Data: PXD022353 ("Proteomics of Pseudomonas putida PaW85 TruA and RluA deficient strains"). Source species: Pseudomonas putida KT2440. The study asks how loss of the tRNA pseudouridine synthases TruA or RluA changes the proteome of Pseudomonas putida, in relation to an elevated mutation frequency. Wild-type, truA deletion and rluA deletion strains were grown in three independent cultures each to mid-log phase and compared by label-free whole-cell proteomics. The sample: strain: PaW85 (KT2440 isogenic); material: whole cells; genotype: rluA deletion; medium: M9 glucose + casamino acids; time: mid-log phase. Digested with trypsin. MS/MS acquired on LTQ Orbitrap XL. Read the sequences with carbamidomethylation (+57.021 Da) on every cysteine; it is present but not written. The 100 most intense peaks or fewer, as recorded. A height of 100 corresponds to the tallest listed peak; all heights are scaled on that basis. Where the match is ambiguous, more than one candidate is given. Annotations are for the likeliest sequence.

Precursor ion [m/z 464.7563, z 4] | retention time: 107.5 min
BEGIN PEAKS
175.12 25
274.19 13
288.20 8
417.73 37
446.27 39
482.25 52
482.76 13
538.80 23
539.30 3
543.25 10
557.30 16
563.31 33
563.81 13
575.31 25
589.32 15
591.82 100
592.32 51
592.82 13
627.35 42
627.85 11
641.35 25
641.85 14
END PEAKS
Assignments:
y1+: 175.12
y2+: 288.20
y4+: 446.27
y5+: 575.31
b5+: 543.25
b10++: 563.31
b11++: 591.82
b12++: 641.35
y5-H2O+: 557.30
b10++ iso1: 563.81
b11++ iso1: 592.32
b11++ iso2: 592.82
b12++ iso1: 641.85
Shortlist:
- VRDGDIVRVDGVEGTLR (90%)
Mods: none; Elemental formula: C77H134N26O27; Monoisotopic mass: 1854.9912 Da; Error: +2.6 ppm; Matched intensity: 64%; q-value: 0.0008; Source protein: Phosphogluconate dehydratase (edd, Q88P43); Species: Pseudomonas putida; Precursor neutral mass: 1854.996 Da